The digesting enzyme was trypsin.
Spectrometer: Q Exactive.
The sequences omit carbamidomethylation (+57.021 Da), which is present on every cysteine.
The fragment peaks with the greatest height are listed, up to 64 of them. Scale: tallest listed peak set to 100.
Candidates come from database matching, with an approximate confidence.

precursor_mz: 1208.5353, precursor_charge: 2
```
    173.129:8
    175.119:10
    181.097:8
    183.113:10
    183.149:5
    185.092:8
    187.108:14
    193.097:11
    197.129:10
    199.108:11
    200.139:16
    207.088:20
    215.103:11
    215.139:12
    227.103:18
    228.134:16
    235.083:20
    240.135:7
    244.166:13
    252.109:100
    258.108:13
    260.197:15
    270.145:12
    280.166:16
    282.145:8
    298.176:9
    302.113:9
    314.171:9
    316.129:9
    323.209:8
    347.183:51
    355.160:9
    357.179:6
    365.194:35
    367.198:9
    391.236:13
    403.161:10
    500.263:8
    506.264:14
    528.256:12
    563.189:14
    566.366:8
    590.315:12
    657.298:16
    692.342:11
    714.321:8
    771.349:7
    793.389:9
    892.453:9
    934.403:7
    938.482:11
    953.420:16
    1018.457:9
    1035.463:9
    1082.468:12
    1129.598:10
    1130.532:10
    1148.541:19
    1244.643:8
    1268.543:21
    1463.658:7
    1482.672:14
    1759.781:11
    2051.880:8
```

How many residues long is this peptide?
19 residues in total.

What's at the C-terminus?
Lysine, written K.

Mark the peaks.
{"260.197": "y2", "391.236": "y3", "506.264": "y4", "692.342": "y5", "793.389": "y6", "953.420": "y7", "1082.468": "y8", "1268.543": "y9", "1482.672": "y11", "1759.781": "y14", "2051.880": "y16", "252.109": "b2", "365.194": "b3", "528.256": "b4", "657.298": "b5", "714.321": "b6", "771.349": "b7", "934.403": "b8", "1035.463": "b9", "1148.541": "b10", "1463.658": "b12", "235.083": "b2-NH3", "347.183": "b3-H2O", "1130.532": "b10-H2O", "500.263": "a4", "197.129": "int(TI-H2O)", "200.139": "int(NI-CO)", "215.139": "int(TI)", "228.134": "int(NI)", "302.113": "int(WD)", "316.129": "int(WE)", "403.161": "int(TWD)", "563.189": "int(CTWD)"}

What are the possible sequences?
- HNIYEGGYTIWECTWDMLK 99%

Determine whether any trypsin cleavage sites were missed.
Missed cleavages: none.

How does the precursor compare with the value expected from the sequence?
Since the calculated m/z is 1208.5405, the error works out to -4.3 ppm.

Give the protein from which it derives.
protein-histidine N-methyltransferase (PF3D7_1022100, C6S3D3), residues 45 to 63.